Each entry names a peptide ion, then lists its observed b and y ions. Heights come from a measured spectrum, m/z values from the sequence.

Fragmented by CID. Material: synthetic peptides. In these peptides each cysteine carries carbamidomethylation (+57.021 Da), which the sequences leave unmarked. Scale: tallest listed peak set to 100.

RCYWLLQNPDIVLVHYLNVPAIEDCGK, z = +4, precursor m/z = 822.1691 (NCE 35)
361.163/2 (y6++),364.165/5 (y3),390.187/3 (b5++),445.208/63 (y8++),446.729/13 (b6++),
479.192/3 (y4),480.202/3 (b3),494.742/3 (y9++),510.758/5 (b7++),567.779/16 (b8++),
576.631/1 (y15+++),608.234/8 (y5),609.654/4 (y16+++),616.306/2 (b9++),636.670/1 (b15+++),
647.349/2 (y17+++),666.282/8 (b4),673.819/3 (b10++),685.691/6 (y18+++),689.837/4 (y12++),
718.042/16 (y19+++),721.319/16 (y6),728.719/10 (b17+++),730.361/8 (b11++),756.056/10 (y20+++),
758.367/10 (y13++),766.733/35 (b18+++),779.366/27 (b5),792.356/17 (y7),798.742/10 (y21+++),
799.756/44 (b19+++),807.901/13 (y14++),832.107/2 (b20+++),836.437/3 (b13++),855.786/2 (b21+++),
864.443/6 (y15++),874.132/2 (y23+++),885.972/7 (b14++),889.408/100 (y8),892.450/17 (b6),
893.481/8 (b22+++),913.977/5 (y16++),936.495/3 (b23+++),954.501/6 (b15++),970.519/8 (y17++),
974.837/4 (b24+++),988.477/6 (y9),990.513/5 (y25+++),1020.508/14 (b7),1028.033/9 (y18++),
1036.033/6 (b16++),1043.856/2 (y26+++),1076.559/54 (y19++),1092.575/14 (b17++),1102.520/8 (y10),
1133.580/30 (y20++),1134.551/32 (b8),1149.596/73 (b18++),1197.610/10 (y21++),1199.130/84 (b19++),
1215.604/2 (y11),1254.152/1 (y22++),1283.175/4 (b21++)

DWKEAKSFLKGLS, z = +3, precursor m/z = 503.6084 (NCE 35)
302.114/7 (b2),376.221/4 (y7++),379.695/4 (b6++),404.250/5 (y4),423.211/5 (b7++),
430.208/5 (b3),440.269/3 (y8++),475.787/100 (y9++),517.334/15 (y5),540.308/14 (y10++),
559.251/15 (b4),604.356/27 (y11++),617.335/8 (b10++),630.288/8 (b5),645.846/5 (b11++),
664.403/10 (y6),697.396/3 (y12++),702.388/16 (b12++),751.435/16 (y7),758.383/8 (b6)

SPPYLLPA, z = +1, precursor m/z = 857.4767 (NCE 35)
445.208/1 (b4),558.292/7 (b5),671.376/100 (b6),673.392/1 (y6),768.429/1 (b7)

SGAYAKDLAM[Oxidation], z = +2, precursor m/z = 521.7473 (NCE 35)
166.053/17 (y1),216.098/16 (b3),237.090/18 (y2),350.174/2 (y3),379.161/25 (b4),
414.202/10 (y7++),439.224/5 (b9++),450.198/52 (b5),465.201/12 (y4),478.231/9 (y9++),
578.293/5 (b6),593.296/45 (y5),664.333/100 (y6),693.320/5 (b7),806.404/40 (b8),
827.397/52 (y7),877.441/82 (b9),898.434/6 (y8)